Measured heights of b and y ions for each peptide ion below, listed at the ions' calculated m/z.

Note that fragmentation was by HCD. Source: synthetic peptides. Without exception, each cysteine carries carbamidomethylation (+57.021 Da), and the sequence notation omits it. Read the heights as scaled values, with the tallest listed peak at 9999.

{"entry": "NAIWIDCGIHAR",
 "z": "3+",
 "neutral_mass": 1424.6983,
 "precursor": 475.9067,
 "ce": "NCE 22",
 "mass": [175.12, 186.09, 246.16, 277.16, 299.17, 357.18, 383.21, 414.69, 471.23, 485.25, 553.32, 564.27, 598.33, 620.82, 713.35, 713.36, 828.38, 941.46],
 "int": [226, 2634, 246, 93, 3020, 692, 688, 1045, 3108, 486, 318, 9999, 96, 5156, 531, 531, 1867, 831],
 "ann": ["y1", "b2", "y2", "y5^2+", "b3", "y6^2+", "y3", "y7^2+", "y8^2+", "b4", "y5", "y9^2+", "b5", "y10^2+", "y6", "b6", "y7", "y8"]}

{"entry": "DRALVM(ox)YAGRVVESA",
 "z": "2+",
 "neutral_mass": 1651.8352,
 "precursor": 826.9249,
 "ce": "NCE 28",
 "mass": [177.09, 272.14, 306.13, 343.17, 456.26, 555.32, 575.30, 624.83, 660.37, 674.36, 702.36, 717.39, 738.89, 769.41, 782.40, 788.43, 865.42, 936.46, 951.49, 993.48, 1098.52, 1197.59, 1381.71],
 "int": [567, 744, 294, 207, 330, 449, 1214, 260, 177, 378, 361, 413, 2632, 9999, 922, 511, 202, 273, 560, 168, 548, 391, 322],
 "ann": ["y2", "b2", "y3", "b3", "b4", "b5", "b10^2+", "b11^2+", "y6", "b12^2+", "b6", "y7", "b13^2+", "y14^2+", "b14^2+", "y8", "b7", "b8", "y9", "b9", "y10", "y11", "y13"]}

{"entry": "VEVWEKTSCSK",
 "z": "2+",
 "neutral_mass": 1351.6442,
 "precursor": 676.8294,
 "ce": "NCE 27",
 "mass": [147.11, 229.12, 234.14, 328.19, 394.18, 420.20, 481.21, 513.24, 514.27, 562.77, 582.26, 627.30, 643.31, 710.35, 771.40, 839.39, 872.45, 959.48, 1025.47, 1119.51, 1124.54, 1206.55, 1253.58],
 "int": [538, 7489, 766, 2622, 466, 79, 1063, 3527, 809, 9999, 2234, 2986, 699, 2961, 121, 3803, 211, 136, 4870, 145, 2269, 109, 225],
 "ann": ["y1", "b2", "y2", "b3", "y3", "y7^2+", "y4", "y8^2+", "b4", "y9^2+", "y5", "y10^2+", "b5", "y6", "b6", "y7", "b7", "b8", "y8", "b9", "y9", "b10", "y10"]}

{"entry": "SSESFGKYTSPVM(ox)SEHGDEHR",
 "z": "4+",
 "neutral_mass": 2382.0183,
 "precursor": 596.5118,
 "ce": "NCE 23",
 "mass": [175.07, 175.12, 304.11, 312.18, 391.15, 437.19, 441.22, 466.20, 483.70, 494.22, 499.88, 537.74, 554.24, 557.22, 606.76, 609.93, 613.27, 615.94, 655.28, 664.97, 693.98, 698.80, 723.33, 736.98, 736.99, 749.32, 750.33, 766.00, 830.85, 886.39, 923.41, 987.44, 1074.47],
 "int": [2435, 245, 365, 509, 479, 5068, 199, 1457, 138, 875, 155, 595, 227, 804, 530, 284, 312, 2076, 9999, 2439, 7885, 3679, 384, 8139, 8139, 1501, 735, 1095, 604, 500, 173, 429, 851],
 "ann": ["b2", "y1", "b3", "y2", "b4", "y11^3+", "y3", "y12^3+", "y8^2+", "b9^2+", "y13^3+", "b10^2+", "y14^3+", "y9^2+", "y10^2+", "b17^3+", "y5", "y16^3+", "y11^2+", "y17^3+", "y18^3+", "y12^2+", "b7", "b20^3+", "y19^3+", "y13^2+", "y6", "y20^3+", "y14^2+", "b8", "y16^2+", "b9", "b10"]}

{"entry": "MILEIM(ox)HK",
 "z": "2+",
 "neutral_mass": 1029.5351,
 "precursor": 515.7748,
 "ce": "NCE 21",
 "mass": [147.11, 245.13, 284.17, 358.22, 393.71, 431.21, 450.25, 487.26, 544.29, 600.34, 673.33, 747.38, 786.42, 884.44, 899.50],
 "int": [291, 5029, 272, 880, 3452, 649, 1231, 602, 1417, 170, 2593, 157, 9999, 217, 812],
 "ann": ["y1", "b2", "y2", "b3", "y6^2+", "y3", "y7^2+", "b4", "y4", "b5", "y5", "b6", "y6", "b7", "y7"]}

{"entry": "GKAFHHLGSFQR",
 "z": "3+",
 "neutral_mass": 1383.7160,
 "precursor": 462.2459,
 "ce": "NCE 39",
 "mass": [175.12, 186.12, 257.16, 303.18, 339.68, 404.23, 422.72, 450.25, 491.25, 537.28, 541.29, 564.79, 594.30, 600.31, 678.35, 707.38, 844.44, 981.50],
 "int": [2754, 1985, 351, 781, 305, 123, 3337, 506, 1909, 1058, 1350, 279, 9999, 762, 510, 8368, 5815, 480],
 "ann": ["y1", "b2", "b3", "y2", "b6^2+", "b4", "y7^2+", "y3", "y8^2+", "y4", "b5", "y9^2+", "y5", "y10^2+", "b6", "y6", "y7", "y8"]}

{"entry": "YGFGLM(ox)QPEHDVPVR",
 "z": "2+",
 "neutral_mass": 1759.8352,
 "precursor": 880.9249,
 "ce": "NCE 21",
 "mass": [175.12, 371.24, 470.31, 538.27, 585.34, 612.30, 685.30, 697.35, 770.88, 799.39, 813.36, 948.49, 1039.46, 1076.55, 1176.51, 1223.58, 1291.54, 1390.61],
 "int": [1898, 8769, 9125, 1262, 6821, 1005, 1468, 2778, 3537, 1459, 1769, 9999, 1210, 2820, 1225, 1169, 4267, 5043],
 "ann": ["y1", "y3", "y4", "b5", "y5", "y10^2+", "b6", "y12^2+", "y13^2+", "y14^2+", "b7", "y8", "b9", "y9", "b10", "y10", "b11", "b12"]}